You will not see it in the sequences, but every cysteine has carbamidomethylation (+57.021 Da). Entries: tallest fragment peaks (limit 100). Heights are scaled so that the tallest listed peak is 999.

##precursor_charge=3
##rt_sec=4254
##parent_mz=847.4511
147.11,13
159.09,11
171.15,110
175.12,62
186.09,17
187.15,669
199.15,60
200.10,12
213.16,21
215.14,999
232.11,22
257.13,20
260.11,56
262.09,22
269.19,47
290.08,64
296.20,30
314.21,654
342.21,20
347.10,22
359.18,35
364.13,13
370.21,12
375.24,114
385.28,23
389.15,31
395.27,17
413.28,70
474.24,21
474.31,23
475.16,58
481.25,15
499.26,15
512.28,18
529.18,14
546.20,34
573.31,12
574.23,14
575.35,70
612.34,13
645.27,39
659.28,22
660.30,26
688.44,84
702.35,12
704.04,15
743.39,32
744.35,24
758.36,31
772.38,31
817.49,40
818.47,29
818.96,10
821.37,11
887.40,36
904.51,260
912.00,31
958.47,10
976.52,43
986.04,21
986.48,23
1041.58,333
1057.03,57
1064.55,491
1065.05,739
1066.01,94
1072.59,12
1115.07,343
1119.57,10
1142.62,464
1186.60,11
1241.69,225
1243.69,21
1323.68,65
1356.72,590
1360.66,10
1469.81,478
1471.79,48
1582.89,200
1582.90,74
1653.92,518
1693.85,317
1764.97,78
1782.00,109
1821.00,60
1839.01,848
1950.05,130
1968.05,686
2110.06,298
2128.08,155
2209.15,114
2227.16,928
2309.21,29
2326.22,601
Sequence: TLVVCEGQALLDVTHSELTVTVR (prob. 0.99)
Modifications: only the fixed ones; Elemental formula: C109H186N30O37S; Calculated mass: 2539.3316 Da; Bonds covered: 20 of 22; Source protein: Laminin subunit alpha-5 (LAMA5, O15230); Position in protein: 1342-1364; Taxon: Homo sapiens; Order not fixed by the main ion series: T1-L2, T21-V22
Labelled peaks: 215.14 b2; 2227.16 y20; 1839.01 y17; 1065.05 y19(2+) isotope; 1968.05 y18; 187.15 a2; 314.21 b3; 2326.22 y21; 1356.72 y12; 1653.92 y15; 1064.55 y19(2+); 1469.81 y13; 1142.62 y10; 1041.58 y9; 2110.06 y19-H2O; 904.51 y8; 1241.69 y11; 1582.89 y14; 2128.08 y19; 1950.05 y18-H2O; 375.24 y3; 2209.15 y20-H2O; 171.15 internal VV-CO; 1782.00 y16; 688.44 y6; 1764.97 y16-NH3; 413.28 b4; 575.35 y5; 290.08 internal CE; 175.12 y1; 1821.00 y17-H2O; 199.15 internal VV; 475.16 internal CEGQ; 260.11 internal VC; 817.49 y7; 359.18 internal VVC; 389.15 internal VCE; 296.20 b3-H2O; 2309.21 y21-NH3; 385.28 a4; 474.31 y4; 232.11 internal VC-CO; 262.09 internal CE-CO; 347.10 internal CEG; 213.16 internal LV; 257.13 internal GQA; 342.21 internal LLD; 512.28 y9-H2O(2+); 186.09 internal GQ; 395.27 b4-H2O; 573.31 b5; 200.10 internal QA; 702.35 b6; 370.21 internal GQAL; 958.47 b9

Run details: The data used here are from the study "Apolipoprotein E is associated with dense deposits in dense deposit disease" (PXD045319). Species sampled: Homo sapiens. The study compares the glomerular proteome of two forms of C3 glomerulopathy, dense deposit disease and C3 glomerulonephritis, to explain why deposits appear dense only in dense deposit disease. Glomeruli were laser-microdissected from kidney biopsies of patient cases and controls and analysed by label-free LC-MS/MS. Sample conditions: material: laser-microdissected glomeruli (FFPE kidney biopsy); clinical group: C3 glomerulonephritis. Proteolytic enzyme: trypsin.